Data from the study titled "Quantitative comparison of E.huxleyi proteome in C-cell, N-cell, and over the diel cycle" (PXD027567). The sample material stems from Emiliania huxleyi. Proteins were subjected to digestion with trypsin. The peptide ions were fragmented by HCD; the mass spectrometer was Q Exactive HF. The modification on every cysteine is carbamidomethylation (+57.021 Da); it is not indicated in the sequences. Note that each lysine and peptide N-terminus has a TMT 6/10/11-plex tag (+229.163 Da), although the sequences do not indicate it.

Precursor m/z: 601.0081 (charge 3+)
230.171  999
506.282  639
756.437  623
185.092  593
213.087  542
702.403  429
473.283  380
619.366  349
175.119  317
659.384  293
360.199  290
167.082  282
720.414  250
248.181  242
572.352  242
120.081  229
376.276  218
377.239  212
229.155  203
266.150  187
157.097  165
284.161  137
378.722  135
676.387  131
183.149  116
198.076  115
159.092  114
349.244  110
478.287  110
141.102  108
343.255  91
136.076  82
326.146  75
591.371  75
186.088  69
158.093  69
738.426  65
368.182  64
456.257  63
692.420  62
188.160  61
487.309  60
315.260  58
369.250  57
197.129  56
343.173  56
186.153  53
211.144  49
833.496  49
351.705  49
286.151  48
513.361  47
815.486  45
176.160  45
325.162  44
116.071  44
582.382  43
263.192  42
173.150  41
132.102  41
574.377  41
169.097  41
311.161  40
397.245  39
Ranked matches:
  FELTLPDPSVIGQR (prob. 99%)
Mods: only the fixed ones | Elemental formula: C79[13C]4H134N19[15N]O24 | Explained intensity: 78% | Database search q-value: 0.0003 | Protein: (d)CMP kinase (EHUX00137_LOCUS47536, A0A6S9VD53) | Location: 290-303 | Residues whose order the peaks leave open: P6-D7, G12-Q13
Peaks accounted for:
  175.119 y1
  360.199 y3
  473.283 y4
  572.352 y5
  659.384 y6
  756.437 y7
  378.722 y7^2
  377.239 b1
  506.282 b2
  619.366 b3
  720.414 b4
  833.496 b5
  158.093 y1-NH3
  286.151 y2-NH3
  343.173 y3-NH3
  456.257 y4-NH3
  738.426 y7-H2O
  702.403 b4-H2O
  815.486 b5-H2O
  349.244 a1
  478.287 a2
  591.371 a3
  692.420 a4
  157.097 int. PS-CO
  167.082 int. PS-H2O
  183.149 int. LP-CO
  185.092 int. PS
  186.088 int. GQ
  211.144 int. LP
  213.087 int. PD
  266.150 int. PSV-H2O
  284.161 int. PSV
  397.245 int. PSVI
  120.081 immonium F
  230.171 intact tag